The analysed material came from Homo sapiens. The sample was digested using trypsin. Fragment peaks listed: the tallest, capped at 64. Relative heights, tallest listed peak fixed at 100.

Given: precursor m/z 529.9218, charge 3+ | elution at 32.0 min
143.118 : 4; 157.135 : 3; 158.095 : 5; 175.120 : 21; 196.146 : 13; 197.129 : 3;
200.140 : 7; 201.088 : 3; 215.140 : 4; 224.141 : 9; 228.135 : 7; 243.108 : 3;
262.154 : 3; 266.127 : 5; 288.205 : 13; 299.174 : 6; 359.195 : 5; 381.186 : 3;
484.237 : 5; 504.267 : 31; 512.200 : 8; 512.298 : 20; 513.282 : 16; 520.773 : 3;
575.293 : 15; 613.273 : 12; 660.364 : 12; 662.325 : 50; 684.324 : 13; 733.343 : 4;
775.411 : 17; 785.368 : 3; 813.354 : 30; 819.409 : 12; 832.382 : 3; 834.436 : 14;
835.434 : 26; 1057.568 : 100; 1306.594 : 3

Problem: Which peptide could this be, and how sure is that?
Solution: HQAFEAELSANQSR
Confidence in the match: 0.99
Competing matches: n/a

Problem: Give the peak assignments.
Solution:
ion	m/z
y1-17	158.095
y1	175.120
y2	262.154
b2	266.127
b4	484.237
y5	575.293
b5	613.273
y6	662.325
b6	684.324
y7	775.411
a7	785.368
b7	813.354